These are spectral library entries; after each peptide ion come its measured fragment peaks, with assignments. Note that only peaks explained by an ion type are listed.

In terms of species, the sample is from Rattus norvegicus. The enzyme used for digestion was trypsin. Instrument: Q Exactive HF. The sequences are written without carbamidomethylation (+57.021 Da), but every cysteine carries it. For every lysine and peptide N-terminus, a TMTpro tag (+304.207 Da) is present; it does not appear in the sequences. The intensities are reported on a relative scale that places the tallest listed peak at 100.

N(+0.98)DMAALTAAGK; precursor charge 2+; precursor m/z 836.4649
305.21, 9% tag ion
420.24, 13% b1
451.32, 15% y1
508.34, 19% y2
535.27, 22% b2
579.38, 17% y3
650.42, 15% y4
666.31, 13% b3
737.34, 21% b4
751.46, 22% y5
780.39, 4% a5
808.38, 31% b5
864.55, 13% y6
921.47, 26% b6
935.58, 11% y7
1004.51, 8% b7-H2O
1006.62, 7% y8
1022.51, 14% b7
1075.54, 10% b8-H2O
1093.55, 14% b8
1137.66, 9% y9
1164.59, 14% b9
1221.61, 4% b10
1252.69, 5% y10
1671.92, 100% prec
Probability correct: 99%